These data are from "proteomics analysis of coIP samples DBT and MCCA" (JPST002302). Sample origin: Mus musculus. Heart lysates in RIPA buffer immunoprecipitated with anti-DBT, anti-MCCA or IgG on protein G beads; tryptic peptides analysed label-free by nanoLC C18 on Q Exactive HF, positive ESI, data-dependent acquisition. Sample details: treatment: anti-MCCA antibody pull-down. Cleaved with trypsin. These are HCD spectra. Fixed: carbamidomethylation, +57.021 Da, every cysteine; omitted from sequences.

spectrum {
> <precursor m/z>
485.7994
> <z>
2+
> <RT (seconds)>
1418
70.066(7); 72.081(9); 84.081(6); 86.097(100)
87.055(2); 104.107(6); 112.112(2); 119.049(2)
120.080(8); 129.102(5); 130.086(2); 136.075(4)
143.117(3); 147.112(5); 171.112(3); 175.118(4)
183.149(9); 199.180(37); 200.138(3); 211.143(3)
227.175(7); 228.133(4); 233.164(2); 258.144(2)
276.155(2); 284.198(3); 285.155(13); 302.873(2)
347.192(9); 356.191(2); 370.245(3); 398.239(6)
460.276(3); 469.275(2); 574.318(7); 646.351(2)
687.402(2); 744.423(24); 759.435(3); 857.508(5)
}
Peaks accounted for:
y1	147.112
y2	276.155
y3	347.192
y4	460.276
y5	574.318
y6	687.402
y7	744.423
y8	857.508
b2	227.175
b3	284.198
y1-H2O	129.102
y1-NH3	130.086
y2-H2O	258.144
a2	199.180
int. LG-CO	143.117
int. LG	171.112
int. IN-CO	200.138
int. IN	228.133
int. GIN	285.155
int. LGIN	398.239
K-NH3 immonium	84.081
L/I immonium	86.097
N immonium	87.055
Candidate sequences:
* LLGINIAEK - 99%
PTMs: none
Molecular formula: C44H79N11O13
Calculated mass: 969.5859 Da
Matched intensity: 78%
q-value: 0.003
Source protein: Long-chain specific acyl-CoA dehydrogenase, mitochondrial (Acadl, P51174)
Position in protein: 98-106
Organism: Mus musculus
Observed mass: 969.584 Da
Order not fixed by the main ion series: none